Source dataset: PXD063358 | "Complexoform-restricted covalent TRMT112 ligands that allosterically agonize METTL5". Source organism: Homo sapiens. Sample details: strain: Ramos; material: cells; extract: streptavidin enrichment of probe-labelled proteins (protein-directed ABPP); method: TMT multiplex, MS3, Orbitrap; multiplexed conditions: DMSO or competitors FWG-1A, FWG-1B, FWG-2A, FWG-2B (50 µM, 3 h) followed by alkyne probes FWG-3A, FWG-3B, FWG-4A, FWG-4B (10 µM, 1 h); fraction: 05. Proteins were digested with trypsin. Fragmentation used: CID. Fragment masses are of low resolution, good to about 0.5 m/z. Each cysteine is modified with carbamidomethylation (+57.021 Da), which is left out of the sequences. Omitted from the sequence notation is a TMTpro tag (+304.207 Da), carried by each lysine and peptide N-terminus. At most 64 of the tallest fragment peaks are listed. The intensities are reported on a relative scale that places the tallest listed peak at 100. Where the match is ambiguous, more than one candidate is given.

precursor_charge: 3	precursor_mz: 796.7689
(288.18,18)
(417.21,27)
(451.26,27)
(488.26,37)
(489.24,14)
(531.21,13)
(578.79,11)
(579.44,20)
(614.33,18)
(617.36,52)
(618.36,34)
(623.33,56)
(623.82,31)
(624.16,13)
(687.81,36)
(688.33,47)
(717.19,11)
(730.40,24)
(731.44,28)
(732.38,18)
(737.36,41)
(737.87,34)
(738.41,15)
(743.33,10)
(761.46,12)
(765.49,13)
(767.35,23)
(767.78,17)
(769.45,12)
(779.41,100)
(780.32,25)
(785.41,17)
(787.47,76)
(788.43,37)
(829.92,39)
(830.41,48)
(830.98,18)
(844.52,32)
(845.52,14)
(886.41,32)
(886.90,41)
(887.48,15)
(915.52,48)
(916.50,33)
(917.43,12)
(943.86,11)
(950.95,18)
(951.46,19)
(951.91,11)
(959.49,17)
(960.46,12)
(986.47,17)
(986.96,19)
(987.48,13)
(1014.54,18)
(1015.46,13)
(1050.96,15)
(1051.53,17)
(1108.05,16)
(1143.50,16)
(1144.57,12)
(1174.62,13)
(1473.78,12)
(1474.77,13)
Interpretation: AELLLDSQAEVQGLEAEIR (confidence 0.99)
Intensity explained: 57%
Bonds covered: 14 of 18
Protein match: Coiled-coil domain-containing protein 88B (CCDC88B, A6NC98)
Position in protein: 278-296
Residues whose order the peaks leave open: A1-L4, S7-Q8
Annotated peaks: 288.18 y2+ +IR, 417.21 y3+ +E, 488.26 y4+ +A, 617.36 y5+ +E, 730.40 y6+ +L, 787.47 y7+ +G, 915.52 y8+ +Q, 1014.54 y9+ +V, 1143.50 y10+ +E, 731.44 b4+, 844.52 b5+ +L, 959.49 b6+ +D, 1174.62 b8+ +SQ, 623.33 b9++ +A, 688.33 b10++ +E, 1473.78 b11+ +V, 737.36 b11++, 830.41 b13++ +QG, 886.90 b14++ +L, 951.46 b15++ +E, 986.96 b16++ +A, 1051.53 b17++ +E, 1108.05 b18++ +I, 769.45 y7-H2O+, 614.33 b9-H2O++, 489.24 y4+ isotope, 788.43 y7+ isotope, 845.52 b5+ isotope, 916.50 y8+ isotope, 960.46 b6+ isotope, 1015.46 y9+ isotope, 1144.57 y10+ isotope, 1474.77 b11+ isotope